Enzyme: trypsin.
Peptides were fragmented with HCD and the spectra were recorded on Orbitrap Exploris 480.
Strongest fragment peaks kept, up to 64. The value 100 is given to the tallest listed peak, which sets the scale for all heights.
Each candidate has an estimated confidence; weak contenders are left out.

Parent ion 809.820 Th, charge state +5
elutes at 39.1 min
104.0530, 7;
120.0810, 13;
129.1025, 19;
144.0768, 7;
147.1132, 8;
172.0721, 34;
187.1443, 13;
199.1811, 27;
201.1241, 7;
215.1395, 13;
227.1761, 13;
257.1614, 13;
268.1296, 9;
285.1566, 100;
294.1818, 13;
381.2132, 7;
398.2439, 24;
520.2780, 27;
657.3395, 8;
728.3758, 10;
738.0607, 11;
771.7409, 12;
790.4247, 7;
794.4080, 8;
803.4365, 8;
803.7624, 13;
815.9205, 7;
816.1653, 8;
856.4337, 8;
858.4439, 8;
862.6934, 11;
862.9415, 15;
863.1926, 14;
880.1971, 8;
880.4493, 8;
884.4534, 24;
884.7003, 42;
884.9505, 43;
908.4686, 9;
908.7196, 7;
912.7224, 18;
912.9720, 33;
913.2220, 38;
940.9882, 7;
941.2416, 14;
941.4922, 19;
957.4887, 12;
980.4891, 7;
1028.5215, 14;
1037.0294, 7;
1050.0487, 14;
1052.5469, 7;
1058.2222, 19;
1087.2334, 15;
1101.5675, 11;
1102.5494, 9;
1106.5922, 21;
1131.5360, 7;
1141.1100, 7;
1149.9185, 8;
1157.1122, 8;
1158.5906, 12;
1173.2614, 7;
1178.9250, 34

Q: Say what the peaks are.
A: 147.11 = y1, 294.18 = y2, 520.28 = y4, 657.34 = y5, 728.38 = y6, 856.43 = y7, 957.49 = y8, 1028.52 = y9, 790.42 = y13(2+), 980.49 = y16(2+), 1037.03 = y17(2+), 1101.57 = y18(2+), 1058.22 = y27(3+), 1087.23 = y28(3+), 1149.92 = y30(3+), 1178.93 = y31(3+), 172.07 = b2, 285.16 = b3, 398.24 = b4, 1106.59 = b30(3+), 129.10 = y1-H2O, 268.13 = b3-NH3, 381.21 = b4-NH3, 144.08 = a2, 257.16 = a3, 199.18 = int. LI-CO, 201.12 = int. IS, 227.18 = int. LI, 104.05 = M immonium, 120.08 = F immonium

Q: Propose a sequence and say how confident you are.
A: NGLIISGMSPDGKLAEFIELENHKYFIATQAHPEFK
Estimated confidence: confident

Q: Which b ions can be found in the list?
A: b2, b3, b4 and b30.

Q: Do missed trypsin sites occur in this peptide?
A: The number of missed sites is 2: after K13 and K24.

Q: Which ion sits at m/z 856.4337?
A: m/z 856.4337 is assigned as y7, that is, the last 7 residues (QAHPEFK), charge 1+.